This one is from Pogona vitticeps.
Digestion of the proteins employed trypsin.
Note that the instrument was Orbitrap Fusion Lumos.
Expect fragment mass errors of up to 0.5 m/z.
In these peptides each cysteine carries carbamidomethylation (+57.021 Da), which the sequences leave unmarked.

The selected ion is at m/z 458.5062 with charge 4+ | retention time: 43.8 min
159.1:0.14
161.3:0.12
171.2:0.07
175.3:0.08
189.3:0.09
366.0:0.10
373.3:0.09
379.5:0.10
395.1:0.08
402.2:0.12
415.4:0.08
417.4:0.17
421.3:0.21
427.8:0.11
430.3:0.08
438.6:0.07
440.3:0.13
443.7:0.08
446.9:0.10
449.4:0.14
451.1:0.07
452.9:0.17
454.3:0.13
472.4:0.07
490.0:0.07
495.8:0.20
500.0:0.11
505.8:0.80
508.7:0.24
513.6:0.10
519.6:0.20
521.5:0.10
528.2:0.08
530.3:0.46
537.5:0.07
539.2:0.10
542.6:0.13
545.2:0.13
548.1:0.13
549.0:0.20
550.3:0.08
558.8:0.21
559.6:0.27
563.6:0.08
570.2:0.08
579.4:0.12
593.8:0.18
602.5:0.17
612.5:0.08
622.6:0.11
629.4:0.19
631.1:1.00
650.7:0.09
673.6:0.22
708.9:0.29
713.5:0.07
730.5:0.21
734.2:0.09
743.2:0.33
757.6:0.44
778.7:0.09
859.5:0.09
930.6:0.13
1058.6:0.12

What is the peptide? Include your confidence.
STSAANLKQAETVINKR, very strong

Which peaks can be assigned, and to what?
171.2 is b2-H2O | 175.3 is y1 | 189.3 is b2 | 366.0 is y6^2 | 417.4 is y3 | 430.3 is y7^2 | 451.1 is b9^2 | 454.3 is precursor-H2O^4 | 519.6 is y14^3 | 530.3 is y4 | 593.8 is y10^2 | 612.5 is y5-NH3 | 629.4 is y5 | 650.7 is y11^2 | 713.5 is y6-NH3 | 730.5 is y6 | 743.2 is y13^2 | 778.7 is y14^2 | 859.5 is y7 | 930.6 is y8 | 1058.6 is y9

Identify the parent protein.
MAP7 domain-containing protein 3 isoform X1 (MAP7D3, A0ABM5EVY4), residues 188 to 204.

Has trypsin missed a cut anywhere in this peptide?
Number missed: 2, directly after K8 and K16.

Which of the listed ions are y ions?
y1, y3, y4, y5, y6, y7, y8, y9, y10, y11, y13 and y14.